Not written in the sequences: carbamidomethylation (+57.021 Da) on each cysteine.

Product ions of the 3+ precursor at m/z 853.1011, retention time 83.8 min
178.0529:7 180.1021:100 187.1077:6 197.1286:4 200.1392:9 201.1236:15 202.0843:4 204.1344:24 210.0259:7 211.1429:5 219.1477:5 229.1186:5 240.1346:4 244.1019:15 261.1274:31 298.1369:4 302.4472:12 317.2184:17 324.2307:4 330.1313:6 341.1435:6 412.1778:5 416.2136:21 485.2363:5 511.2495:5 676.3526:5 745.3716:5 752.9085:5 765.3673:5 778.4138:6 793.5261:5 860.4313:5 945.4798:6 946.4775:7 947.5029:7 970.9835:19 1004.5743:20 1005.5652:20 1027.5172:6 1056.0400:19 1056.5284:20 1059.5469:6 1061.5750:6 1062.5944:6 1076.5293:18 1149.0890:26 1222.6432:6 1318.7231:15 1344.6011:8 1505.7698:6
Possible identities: {"LM(+15.99)WGLSSDFWGEKPNLSYIIGK": 0.90}
Modifications: oxidation on M2
Formula: C120H177N27O33S
Theoretical neutral mass: 2556.2723 Da
Intensity explained: 33%
Bond coverage: 9 of 21
Organism: Homo sapiens
Measured neutral mass: 2556.281 Da
Order not fixed by the main ion series: L1-M2, S6-F9, G11-K13, P14-I19, G21-K22
Identified fragments: 204.1344 y(2); 317.2184 y(3); 1004.5743 y(9); 1318.7231 y(12); 752.9085 y(13)++; 970.9835 y(17)++; 1027.5172 y(18)++; 1056.0400 y(19)++; 1149.0890 y(20)++; 261.1274 b(2); 187.1077 y(2)-NH3; 197.1286 b(2)-CH4SO

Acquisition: The origin of the sample is Homo sapiens. Conditions of this sample: material: depleted plasma; treatment: adalimumab; clinical group: axial spondyloarthritis, non-responder. enzyme=trypsin. Instrument used: Q Exactive HF.